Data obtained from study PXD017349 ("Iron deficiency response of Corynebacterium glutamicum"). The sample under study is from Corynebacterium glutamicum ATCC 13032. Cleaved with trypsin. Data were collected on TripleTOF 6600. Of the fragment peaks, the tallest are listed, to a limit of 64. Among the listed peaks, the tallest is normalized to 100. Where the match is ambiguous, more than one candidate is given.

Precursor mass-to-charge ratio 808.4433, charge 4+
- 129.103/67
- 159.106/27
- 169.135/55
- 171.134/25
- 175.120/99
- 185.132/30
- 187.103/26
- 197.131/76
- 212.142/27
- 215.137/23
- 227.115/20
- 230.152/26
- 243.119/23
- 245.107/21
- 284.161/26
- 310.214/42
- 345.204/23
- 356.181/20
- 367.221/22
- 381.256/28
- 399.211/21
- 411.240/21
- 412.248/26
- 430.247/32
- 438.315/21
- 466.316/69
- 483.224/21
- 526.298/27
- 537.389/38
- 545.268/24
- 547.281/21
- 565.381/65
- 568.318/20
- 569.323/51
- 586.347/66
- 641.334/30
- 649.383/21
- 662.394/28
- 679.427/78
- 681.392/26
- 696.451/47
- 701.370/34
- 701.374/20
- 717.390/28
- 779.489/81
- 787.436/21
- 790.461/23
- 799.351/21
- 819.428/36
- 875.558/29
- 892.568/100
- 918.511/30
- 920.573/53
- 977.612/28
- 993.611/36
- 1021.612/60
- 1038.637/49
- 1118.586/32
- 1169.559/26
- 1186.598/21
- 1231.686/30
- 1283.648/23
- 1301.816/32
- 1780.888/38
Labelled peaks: 175.120 (y1), 284.161 (internal-SVP), 310.214 (internal-PIV), 411.240 (y3-17), 466.316 (b4), 537.389 (a5), 565.381 (b5), 569.323 (y5-17), 586.347 (y5), 662.394 (b6-17), 679.427 (b6), 701.370 (y6), 790.461 (b7-17), 920.573 (b8), 1021.612 (b9), 1169.559 (y10-17), 1186.598 (y10), 1780.888 (y16)
Plausible peptides: {"RPIVVNQITKDSVPVLAVDEIQDDGTPRR": "90%"}
Mods: none
Molecular formula: C139H236N42O46
Theoretical neutral mass: 3229.7419 Da
Precursor mass error: +0.7 ppm
Intensity explained: 36%
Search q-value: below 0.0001
Taxon: Corynebacterium glutamicum
Order not fixed by the main ion series: R1-V4, Q7-I8, K10-V13, P14-D19, E20-D23, G25-R28